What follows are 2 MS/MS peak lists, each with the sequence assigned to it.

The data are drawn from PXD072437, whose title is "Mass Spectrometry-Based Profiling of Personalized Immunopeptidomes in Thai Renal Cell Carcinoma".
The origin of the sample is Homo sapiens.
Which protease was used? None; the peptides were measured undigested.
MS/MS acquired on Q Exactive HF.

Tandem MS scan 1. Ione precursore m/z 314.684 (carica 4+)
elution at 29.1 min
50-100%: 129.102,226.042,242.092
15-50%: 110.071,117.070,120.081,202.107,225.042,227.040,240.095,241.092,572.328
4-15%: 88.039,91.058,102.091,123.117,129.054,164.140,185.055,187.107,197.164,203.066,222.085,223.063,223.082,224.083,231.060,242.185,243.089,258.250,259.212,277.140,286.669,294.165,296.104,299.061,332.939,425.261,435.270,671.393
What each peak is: {"435.270": "y3", "572.328": "y4", "286.669": "y4(2+)", "671.393": "y5", "242.185": "b2", "88.039": "D immonium", "110.071": "H immonium", "120.081": "F immonium"}
Candidate sequences:
1) KLIDDVHRLF (prob. 90%)
Modifications: none | Chemical formula: C58H94N16O15 | Bond coverage: 4 of 9 | Order not shown by the fragments: K1-L2, I3-D5, R8-F10

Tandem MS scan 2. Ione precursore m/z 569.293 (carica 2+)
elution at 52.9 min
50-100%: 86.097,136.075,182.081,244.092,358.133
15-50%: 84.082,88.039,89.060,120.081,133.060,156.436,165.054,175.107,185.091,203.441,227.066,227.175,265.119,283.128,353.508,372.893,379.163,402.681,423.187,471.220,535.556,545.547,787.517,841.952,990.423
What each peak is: {"182.081": "y1", "283.128": "y2", "244.092": "b2", "358.133": "b3", "471.220": "b4", "265.119": "y2-H2O", "423.187": "y4-H2O", "227.066": "b2-NH3", "88.039": "a1", "227.175": "internal IL", "86.097": "L/I immonium", "136.075": "Y immonium"}
Candidate sequences:
1) DQNILLGTTY (prob. 95%)
Modifications: none | Chemical formula: C50H80N12O18 | Bond coverage: 5 of 9 | Order not shown by the fragments: D1-Q2, L5-T8